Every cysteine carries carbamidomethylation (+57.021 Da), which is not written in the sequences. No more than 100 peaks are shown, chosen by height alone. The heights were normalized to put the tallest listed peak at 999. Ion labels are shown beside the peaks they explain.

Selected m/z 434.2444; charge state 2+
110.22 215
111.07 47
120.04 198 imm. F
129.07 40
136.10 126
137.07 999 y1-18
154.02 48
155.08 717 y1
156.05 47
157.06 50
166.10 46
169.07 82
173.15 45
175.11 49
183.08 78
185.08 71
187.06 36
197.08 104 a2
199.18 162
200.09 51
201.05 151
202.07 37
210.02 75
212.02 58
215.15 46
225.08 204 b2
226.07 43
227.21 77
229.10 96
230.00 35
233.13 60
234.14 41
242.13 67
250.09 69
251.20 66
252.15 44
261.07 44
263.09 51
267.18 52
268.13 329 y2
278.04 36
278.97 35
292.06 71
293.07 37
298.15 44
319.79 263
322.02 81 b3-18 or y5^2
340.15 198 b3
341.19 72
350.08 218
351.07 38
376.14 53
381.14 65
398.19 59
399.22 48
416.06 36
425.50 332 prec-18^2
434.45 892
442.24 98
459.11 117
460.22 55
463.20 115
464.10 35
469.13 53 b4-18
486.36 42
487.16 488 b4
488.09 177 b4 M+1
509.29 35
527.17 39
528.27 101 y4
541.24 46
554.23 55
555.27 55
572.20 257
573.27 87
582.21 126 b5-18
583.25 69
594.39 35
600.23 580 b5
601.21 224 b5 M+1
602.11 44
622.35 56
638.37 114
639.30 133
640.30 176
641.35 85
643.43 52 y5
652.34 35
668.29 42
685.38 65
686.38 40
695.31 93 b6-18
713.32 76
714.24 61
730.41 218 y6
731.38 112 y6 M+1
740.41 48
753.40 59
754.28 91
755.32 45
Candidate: HSDFLLK[+8.0142]
Confidence in the match: very strong, 99%
Alternatives: none found
PTMs: a heavy SILAC label on K7
Elemental formula: C34[13C]6H62N8[15N]2O11
Bonds covered: 6 of 6
Protein match: Protein ERP4 (ERP4, Q12450)
Residues: 84-90
Organism: Saccharomyces cerevisiae
Precursor neutral mass: 866.474 Da

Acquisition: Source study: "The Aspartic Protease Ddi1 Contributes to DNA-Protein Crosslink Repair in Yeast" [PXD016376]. Species sampled: Saccharomyces cerevisiae. The sample: material: chromatin fraction. The proteins underwent trypsin digestion. The peptide ions were fragmented by HCD; the mass spectrometer was Orbitrap Fusion. Expect fragment mass errors of up to 0.5 m/z.